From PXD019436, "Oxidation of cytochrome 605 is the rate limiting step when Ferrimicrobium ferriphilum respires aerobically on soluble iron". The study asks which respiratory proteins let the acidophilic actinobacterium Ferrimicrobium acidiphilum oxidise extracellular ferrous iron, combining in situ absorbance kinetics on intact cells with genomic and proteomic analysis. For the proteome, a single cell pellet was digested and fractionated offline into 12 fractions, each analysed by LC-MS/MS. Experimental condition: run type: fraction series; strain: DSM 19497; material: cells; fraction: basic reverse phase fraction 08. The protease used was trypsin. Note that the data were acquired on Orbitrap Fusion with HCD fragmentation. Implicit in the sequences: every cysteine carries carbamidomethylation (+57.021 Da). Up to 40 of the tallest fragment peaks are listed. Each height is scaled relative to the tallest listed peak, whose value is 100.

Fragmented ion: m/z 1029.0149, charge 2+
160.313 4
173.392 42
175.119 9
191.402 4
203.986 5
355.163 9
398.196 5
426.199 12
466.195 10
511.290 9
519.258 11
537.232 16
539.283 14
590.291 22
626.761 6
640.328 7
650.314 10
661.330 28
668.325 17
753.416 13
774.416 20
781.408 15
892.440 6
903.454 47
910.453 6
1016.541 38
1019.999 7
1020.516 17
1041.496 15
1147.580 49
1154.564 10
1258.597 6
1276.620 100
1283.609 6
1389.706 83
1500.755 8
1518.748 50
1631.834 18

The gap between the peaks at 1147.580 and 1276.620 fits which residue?
The match is glutamate (E): gap 129.040, residue mass 129.043.

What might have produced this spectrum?
- [Gln->pyro-Glu]-QKDALEIEMLELAASAADR [very strong]

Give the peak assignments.
- 175.119: y1
- 519.258: y5
- 590.291: y6
- 661.330: y7
- 774.416: y8
- 903.454: y9
- 1016.541: y10
- 1147.580: y11
- 1276.620: y12
- 1389.706: y13
- 1518.748: y14
- 1631.834: y15
- 355.163: b3
- 426.199: b4
- 539.283: b5
- 668.325: b6
- 781.408: b7
- 910.453: b8
- 1041.496: b9
- 1154.564: b10
- 1283.609: b11
- 1258.597: y12-H2O
- 1500.755: y14-H2O
- 650.314: b6-H2O
- 892.440: b8-H2O
- 511.290: a5
- 640.328: a6
- 753.416: a7
- 1019.999: prec-H2O++
- 1020.516: prec-NH3++

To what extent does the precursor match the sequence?
+0.3 ppm, based on a calculated m/z of 1029.0146.